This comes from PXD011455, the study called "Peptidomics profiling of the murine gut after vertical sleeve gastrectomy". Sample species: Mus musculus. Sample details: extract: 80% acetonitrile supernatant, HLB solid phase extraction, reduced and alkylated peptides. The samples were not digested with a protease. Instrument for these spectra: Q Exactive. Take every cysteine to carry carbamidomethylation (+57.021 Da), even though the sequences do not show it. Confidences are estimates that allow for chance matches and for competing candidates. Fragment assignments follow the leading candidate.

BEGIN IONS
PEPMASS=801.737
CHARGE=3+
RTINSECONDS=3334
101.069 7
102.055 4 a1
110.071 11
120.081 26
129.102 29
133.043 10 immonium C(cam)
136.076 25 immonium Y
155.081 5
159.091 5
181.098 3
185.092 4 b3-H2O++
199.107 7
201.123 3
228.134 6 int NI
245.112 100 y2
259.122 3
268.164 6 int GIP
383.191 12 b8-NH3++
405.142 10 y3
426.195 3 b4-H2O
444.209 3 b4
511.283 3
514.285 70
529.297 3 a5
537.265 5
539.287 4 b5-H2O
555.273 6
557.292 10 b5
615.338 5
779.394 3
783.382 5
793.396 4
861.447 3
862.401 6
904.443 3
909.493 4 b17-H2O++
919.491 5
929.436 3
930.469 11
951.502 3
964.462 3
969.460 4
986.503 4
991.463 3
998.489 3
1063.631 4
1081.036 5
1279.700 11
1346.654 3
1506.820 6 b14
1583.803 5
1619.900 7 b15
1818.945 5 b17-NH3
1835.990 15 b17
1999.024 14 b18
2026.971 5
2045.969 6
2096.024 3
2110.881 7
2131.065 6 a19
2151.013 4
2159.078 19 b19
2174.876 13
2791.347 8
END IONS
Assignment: EEKGIPAGNIREVLITDYCPE (strong, 90%)
Molecular formula: C104H167N27O36S; Calculated mass: 2402.1788 Da; Matched intensity: 46%; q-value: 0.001; From protein: Odorant-binding protein 1a (Obp1a, Q9D3H2); Location: 143-163; Taxon: Mus musculus